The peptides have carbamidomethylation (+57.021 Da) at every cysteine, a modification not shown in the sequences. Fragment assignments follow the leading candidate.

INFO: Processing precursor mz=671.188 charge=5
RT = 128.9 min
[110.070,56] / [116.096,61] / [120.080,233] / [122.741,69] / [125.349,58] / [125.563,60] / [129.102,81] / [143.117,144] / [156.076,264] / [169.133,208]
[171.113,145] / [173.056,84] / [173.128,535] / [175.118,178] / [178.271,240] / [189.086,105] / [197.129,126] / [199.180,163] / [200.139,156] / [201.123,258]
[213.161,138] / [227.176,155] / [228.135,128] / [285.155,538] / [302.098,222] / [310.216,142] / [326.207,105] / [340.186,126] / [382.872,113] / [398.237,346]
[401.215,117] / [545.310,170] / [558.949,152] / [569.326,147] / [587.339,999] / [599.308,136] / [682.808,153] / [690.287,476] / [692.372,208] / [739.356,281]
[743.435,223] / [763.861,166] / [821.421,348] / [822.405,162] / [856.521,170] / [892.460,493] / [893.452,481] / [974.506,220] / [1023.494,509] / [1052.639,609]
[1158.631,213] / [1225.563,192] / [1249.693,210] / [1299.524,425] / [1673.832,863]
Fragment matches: 587.339 y5; 1052.639 y10; 285.155 b3; 398.237 b4; 743.435 y7; 856.521 y8; 569.326 y5-H2O; 171.113 b2; 143.117 a2; 340.186 PIE internal; 129.102 y1-H2O; 110.070 immonium H
Proposed sequence: GINIIIAGAGGAAHLPGMVASLTTLPVIGVPIETK, probability 0.60

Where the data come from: Sample species: Staphylococcus aureus. Protease used: trypsin. The measurements were made on Orbitrap Fusion Lumos.